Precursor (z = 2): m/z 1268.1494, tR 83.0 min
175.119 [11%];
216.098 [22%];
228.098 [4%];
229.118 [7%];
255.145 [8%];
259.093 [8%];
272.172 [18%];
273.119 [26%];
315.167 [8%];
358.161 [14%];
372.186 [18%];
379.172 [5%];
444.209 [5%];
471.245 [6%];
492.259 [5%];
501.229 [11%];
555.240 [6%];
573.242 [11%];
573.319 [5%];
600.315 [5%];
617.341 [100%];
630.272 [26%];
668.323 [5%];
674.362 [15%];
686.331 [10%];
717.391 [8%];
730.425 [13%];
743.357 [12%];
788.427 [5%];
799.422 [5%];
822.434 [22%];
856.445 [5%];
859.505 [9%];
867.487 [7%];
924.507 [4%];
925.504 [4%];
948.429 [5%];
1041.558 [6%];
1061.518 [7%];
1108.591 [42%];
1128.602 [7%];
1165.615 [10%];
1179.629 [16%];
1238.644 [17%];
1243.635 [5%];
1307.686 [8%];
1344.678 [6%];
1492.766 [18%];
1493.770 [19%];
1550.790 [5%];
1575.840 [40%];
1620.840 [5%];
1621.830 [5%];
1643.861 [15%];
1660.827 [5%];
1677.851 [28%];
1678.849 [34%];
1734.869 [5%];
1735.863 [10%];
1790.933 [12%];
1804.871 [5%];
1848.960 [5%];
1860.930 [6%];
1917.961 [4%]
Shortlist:
* GVGSAEN(deam)FKIVEELADSLGGAVGASR isolated at M+1 (very weak)
* GVGSAENFKIVEELADSLGGAVGASR isolated at M+2 (very weak)
A deamidated peptide is hard to tell from a heavier isotope of the unmodified one.
Interpreted peaks for the leading candidate:
175.119 [11%] y1;
216.098 [22%] internal-GSA;
228.098 [4%] none;
229.118 [7%] none;
255.145 [8%] none;
259.093 [8%] none;
272.172 [18%] none;
273.119 [26%] none;
315.167 [8%] internal-VGSA;
358.161 [14%] internal-VEE;
372.186 [18%] b5;
379.172 [5%] none;
444.209 [5%] none;
471.245 [6%] internal-IVEE;
492.259 [5%] none;
501.229 [11%] b6;
555.240 [6%] none;
573.242 [11%] none;
573.319 [5%] none;
600.315 [5%] y7-NH3;
617.341 [100%] y7;
630.272 [26%] none;
668.323 [5%] none;
674.362 [15%] y8;
686.331 [10%] none;
717.391 [8%] none;
730.425 [13%] none;
743.357 [12%] none;
788.427 [5%] none;
799.422 [5%] none;
822.434 [22%] y17(2+);
856.445 [5%] none;
859.505 [9%] none;
867.487 [7%] none;
924.507 [4%] none;
925.504 [4%] none;
948.429 [5%] none;
1041.558 [6%] none;
1061.518 [7%] none;
1108.591 [42%] none;
1128.602 [7%] none;
1165.615 [10%] none;
1179.629 [16%] none;
1238.644 [17%] none;
1243.635 [5%] none;
1307.686 [8%] none;
1344.678 [6%] none;
1492.766 [18%] none;
1493.770 [19%] none;
1550.790 [5%] none;
1575.840 [40%] none;
1620.840 [5%] none;
1621.830 [5%] none;
1643.861 [15%] y17;
1660.827 [5%] b16;
1677.851 [28%] none;
1678.849 [34%] none;
1734.869 [5%] none;
1735.863 [10%] none;
1790.933 [12%] none;
1804.871 [5%] none;
1848.960 [5%] none;
1860.930 [6%] b18;
1917.961 [4%] b19

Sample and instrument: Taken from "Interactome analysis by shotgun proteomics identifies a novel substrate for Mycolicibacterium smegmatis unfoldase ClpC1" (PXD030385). Biological source: Mycolicibacterium smegmatis MC2 155. The sample: strain: MC2155; treatment: anti-FLAG co-immunoprecipitation. The enzyme used for digestion was trypsin. Measured on Q Exactive.